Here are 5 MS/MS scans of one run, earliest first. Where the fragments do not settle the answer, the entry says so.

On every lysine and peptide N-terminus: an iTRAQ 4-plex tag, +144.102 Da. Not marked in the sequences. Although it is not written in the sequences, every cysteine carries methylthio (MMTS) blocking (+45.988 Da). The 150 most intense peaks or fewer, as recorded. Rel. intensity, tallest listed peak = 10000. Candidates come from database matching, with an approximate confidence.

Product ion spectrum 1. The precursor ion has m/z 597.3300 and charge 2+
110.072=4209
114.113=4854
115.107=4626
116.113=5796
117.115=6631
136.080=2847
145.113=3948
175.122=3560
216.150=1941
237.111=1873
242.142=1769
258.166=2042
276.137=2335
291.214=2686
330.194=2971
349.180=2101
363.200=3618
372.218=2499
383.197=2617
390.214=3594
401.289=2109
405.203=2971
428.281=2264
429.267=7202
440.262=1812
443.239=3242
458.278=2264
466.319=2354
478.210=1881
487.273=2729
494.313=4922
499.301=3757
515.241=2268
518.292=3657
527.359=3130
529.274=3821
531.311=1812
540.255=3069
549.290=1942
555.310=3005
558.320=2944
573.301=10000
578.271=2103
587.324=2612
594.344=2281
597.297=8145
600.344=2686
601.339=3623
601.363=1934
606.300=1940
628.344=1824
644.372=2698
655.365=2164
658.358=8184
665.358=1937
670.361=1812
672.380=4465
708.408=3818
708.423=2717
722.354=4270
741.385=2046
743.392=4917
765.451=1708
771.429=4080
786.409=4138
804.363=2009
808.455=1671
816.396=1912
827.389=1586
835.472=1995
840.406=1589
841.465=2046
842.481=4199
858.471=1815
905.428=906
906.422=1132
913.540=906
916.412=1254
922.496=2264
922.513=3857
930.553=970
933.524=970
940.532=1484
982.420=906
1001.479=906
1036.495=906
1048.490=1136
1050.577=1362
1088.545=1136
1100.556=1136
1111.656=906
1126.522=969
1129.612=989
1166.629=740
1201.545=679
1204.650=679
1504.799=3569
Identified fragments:
b5 658.358
reporter ion 117.115
reporter ion 116.113
reporter ion 114.113
reporter ion 115.107
cleaved tag 145.113
y3-H2O 518.292
y1 291.214
b4 587.324
b3 458.278
b1 216.150
b3-H2O 440.262
Peptide matches:
1. ALEEANMK (35%)
2. something else (65%)

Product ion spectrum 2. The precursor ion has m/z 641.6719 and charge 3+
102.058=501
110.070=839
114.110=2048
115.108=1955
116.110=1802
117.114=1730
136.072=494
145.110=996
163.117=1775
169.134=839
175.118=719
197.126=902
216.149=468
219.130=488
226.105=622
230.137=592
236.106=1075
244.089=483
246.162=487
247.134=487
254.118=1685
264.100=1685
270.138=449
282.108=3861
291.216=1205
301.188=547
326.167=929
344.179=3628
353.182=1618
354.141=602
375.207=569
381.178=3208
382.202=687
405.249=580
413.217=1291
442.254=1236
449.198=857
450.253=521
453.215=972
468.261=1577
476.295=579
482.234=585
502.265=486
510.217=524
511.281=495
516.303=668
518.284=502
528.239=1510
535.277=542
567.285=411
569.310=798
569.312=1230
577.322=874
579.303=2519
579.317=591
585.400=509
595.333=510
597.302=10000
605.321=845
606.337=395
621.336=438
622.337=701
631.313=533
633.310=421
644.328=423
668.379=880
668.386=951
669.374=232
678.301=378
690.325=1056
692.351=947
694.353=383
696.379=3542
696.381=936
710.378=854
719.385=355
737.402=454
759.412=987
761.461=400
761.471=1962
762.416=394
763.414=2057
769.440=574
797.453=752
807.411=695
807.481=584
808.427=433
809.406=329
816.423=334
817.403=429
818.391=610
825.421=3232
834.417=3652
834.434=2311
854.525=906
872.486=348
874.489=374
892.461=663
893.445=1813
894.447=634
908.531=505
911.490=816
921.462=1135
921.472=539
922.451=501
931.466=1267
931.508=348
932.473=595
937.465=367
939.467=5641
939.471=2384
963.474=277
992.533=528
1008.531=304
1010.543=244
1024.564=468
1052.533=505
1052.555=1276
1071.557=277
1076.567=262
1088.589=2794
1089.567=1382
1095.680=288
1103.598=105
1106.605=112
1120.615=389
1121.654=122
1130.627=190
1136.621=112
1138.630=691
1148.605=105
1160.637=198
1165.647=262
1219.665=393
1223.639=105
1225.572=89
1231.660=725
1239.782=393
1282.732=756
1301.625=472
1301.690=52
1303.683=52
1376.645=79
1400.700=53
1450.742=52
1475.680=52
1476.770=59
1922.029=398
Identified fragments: no ion series assigned
Peptide matches: no peptide assigned

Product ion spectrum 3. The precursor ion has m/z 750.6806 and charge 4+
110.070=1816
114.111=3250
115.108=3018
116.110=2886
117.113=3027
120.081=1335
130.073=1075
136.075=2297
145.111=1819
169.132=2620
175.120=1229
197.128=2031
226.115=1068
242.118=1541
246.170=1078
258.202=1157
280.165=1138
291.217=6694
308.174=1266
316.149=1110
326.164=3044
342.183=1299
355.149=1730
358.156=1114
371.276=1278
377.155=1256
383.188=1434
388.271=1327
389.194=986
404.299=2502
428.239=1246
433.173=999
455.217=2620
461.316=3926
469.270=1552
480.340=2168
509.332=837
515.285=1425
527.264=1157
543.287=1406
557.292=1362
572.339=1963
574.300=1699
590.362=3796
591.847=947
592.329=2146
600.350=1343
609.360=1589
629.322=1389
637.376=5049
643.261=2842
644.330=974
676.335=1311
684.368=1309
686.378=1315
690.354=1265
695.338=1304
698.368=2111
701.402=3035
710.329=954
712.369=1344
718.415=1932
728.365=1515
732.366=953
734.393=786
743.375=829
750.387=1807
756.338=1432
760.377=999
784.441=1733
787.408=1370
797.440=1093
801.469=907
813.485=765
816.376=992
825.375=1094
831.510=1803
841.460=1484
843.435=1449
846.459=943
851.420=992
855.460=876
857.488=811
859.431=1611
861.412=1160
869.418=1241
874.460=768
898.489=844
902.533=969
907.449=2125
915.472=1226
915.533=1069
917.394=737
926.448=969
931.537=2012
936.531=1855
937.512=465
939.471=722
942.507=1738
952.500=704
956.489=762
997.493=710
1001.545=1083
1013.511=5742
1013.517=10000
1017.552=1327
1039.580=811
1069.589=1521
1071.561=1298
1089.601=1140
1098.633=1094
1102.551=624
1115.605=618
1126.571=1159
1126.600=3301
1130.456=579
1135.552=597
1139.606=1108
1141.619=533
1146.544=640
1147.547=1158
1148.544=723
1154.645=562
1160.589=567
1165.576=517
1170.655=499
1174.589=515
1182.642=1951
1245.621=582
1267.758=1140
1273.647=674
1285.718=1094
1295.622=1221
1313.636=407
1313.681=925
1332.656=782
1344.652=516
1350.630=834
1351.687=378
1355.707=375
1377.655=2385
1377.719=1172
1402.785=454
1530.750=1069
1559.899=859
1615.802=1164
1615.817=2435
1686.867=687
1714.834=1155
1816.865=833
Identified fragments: no ion series assigned
Peptide matches: unidentified

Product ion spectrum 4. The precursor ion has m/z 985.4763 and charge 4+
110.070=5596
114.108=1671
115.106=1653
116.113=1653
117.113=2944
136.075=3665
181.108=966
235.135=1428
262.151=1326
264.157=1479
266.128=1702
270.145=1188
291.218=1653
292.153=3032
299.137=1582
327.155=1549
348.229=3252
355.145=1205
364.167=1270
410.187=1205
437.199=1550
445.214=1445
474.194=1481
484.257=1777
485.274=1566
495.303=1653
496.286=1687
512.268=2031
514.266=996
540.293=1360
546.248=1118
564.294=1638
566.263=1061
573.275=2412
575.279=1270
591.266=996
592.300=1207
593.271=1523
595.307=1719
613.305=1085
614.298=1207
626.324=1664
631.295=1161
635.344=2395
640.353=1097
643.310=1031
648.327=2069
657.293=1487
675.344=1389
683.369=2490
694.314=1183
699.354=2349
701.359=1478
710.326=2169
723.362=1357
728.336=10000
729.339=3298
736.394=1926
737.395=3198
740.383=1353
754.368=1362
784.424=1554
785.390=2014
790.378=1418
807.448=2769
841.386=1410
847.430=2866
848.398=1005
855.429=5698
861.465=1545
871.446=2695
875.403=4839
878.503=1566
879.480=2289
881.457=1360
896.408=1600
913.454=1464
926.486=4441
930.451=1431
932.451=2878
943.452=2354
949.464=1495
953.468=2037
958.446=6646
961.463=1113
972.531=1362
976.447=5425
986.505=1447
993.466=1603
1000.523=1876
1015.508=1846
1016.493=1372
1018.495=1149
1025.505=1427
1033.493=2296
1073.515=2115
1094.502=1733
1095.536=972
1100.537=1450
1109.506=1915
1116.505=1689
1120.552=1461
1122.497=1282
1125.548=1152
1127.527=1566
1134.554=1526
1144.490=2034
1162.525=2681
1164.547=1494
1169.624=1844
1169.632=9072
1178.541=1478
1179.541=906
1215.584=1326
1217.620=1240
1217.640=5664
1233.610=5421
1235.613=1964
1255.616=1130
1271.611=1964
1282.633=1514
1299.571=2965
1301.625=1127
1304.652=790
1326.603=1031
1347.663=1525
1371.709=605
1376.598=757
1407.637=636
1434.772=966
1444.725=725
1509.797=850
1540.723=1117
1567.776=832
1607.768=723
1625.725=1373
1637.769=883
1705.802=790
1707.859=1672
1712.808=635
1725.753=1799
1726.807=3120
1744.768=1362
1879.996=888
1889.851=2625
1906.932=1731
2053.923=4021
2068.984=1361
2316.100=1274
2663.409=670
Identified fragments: no ion series assigned
Peptide matches: unknown

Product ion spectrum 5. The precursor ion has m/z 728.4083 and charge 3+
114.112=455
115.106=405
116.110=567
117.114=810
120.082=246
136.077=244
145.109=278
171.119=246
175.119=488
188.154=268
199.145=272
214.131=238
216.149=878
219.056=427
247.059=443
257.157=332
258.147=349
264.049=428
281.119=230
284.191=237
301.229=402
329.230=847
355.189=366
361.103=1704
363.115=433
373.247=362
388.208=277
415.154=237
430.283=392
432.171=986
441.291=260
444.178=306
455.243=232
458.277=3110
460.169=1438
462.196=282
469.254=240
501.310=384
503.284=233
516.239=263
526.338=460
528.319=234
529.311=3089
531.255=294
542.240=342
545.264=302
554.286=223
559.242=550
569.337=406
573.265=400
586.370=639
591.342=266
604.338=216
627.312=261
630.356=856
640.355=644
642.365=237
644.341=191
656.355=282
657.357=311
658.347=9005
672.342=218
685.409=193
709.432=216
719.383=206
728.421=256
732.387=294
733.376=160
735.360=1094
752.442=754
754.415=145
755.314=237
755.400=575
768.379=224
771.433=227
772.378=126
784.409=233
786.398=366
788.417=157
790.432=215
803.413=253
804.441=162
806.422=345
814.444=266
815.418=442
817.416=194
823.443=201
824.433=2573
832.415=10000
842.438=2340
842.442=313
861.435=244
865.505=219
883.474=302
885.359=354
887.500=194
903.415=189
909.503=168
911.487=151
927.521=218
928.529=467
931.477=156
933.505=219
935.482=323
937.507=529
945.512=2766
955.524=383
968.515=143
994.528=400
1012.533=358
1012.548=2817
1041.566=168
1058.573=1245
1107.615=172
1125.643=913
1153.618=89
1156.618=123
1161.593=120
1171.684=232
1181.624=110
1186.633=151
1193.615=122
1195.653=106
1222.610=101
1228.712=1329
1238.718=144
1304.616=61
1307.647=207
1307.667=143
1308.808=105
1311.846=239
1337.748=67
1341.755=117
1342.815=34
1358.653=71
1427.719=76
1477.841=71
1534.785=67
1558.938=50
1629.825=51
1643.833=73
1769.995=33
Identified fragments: no ion series assigned
Peptide matches: not identified

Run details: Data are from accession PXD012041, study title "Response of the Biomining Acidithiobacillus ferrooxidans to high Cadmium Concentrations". The material is from Acidithiobacillus ferrooxidans ATCC 53993. Experimental condition: strain: ATCC 53993; material: cells; itraq mix: control (114), adapted to 100 mM CdSO4 (115), 60 min shock in 75 mM CdSO4 (116). The digest was prepared with trypsin. The spectra were recorded on TripleTOF 5600.